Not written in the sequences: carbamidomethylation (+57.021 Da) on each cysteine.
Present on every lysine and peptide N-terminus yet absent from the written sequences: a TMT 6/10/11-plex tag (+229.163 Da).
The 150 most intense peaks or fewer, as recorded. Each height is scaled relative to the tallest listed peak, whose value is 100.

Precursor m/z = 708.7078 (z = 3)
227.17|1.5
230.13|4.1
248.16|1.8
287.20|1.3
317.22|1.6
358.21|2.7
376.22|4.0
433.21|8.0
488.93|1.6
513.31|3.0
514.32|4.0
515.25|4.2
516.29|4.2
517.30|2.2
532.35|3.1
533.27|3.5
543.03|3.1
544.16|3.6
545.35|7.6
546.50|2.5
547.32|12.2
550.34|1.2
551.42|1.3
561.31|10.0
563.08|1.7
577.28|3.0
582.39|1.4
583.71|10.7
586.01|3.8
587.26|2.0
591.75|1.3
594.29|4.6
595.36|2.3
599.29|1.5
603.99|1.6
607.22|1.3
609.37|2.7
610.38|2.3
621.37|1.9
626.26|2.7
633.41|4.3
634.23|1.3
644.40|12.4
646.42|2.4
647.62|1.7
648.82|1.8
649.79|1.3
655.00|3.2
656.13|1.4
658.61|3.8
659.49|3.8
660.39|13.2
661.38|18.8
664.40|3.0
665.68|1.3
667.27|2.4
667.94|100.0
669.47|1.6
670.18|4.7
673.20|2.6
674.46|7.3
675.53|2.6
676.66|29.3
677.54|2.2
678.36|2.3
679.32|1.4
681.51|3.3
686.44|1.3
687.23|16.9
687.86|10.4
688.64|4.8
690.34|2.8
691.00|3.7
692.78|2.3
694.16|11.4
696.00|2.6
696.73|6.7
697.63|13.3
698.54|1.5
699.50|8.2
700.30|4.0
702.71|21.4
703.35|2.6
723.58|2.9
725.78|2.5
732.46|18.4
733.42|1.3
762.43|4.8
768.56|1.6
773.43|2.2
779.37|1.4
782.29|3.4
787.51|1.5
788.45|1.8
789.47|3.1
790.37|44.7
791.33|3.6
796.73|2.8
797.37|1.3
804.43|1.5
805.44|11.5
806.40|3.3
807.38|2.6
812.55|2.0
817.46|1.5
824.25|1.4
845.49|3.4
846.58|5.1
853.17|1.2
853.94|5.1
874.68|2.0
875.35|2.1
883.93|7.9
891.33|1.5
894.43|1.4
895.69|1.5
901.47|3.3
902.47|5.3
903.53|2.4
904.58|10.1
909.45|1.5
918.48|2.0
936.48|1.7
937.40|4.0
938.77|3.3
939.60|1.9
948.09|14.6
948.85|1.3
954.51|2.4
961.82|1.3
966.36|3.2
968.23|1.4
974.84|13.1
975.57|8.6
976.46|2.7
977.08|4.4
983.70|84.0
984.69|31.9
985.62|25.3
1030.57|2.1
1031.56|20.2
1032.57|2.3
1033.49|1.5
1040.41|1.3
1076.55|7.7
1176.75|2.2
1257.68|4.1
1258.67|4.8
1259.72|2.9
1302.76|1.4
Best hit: STNEEFRPEMLQGK, probability 99%
Molecular formula: C86[13C]8H152N22[15N]2O29S; Precursor mass error: -3.3 ppm; Share of listed intensity explained: 37%; Cleavages seen: 12 of 13; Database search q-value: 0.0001; Source protein: 11-beta-hydroxysteroid dehydrogenase 1 (Hsd11b1, P16232); Residues: 18-31; Peptide ends: one end was not made by the enzyme; Order taken from the database: P8-E9
Annotation:
mz,ion
376.22,y(1)
433.21,y(2)
561.31,y(3)
674.46,y(4)
805.44,y(5)
1031.56,y(7)
594.29,y(8)²⁺
667.94,y(9)²⁺
732.46,y(10)²⁺
853.94,y(12)²⁺
904.58,y(13)²⁺
532.35,b(3)
661.38,b(4)
790.37,b(5)
937.40,b(6)
547.32,b(7)²⁺
660.39,b(9)²⁺
358.21,y(1)-H2O
515.25,b(3)-NH3
702.71,precursor-H2O³⁺
675.53,y(4) M+1
791.33,b(5) M+1
806.40,y(5) M+1
1032.57,y(7) M+1

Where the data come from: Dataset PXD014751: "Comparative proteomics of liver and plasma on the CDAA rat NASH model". Organism: Rattus norvegicus. Conditions of this sample: strain: Han Wistar (RjHan:WI); time: 12 weeks on diet; diet: CDAA and CSAA animals mixed in one TMT plex. Protease: trypsin. Peptides were fragmented with CID and the spectra were recorded on Orbitrap Fusion Lumos. MS2 resolution: low (0.5 m/z tolerance).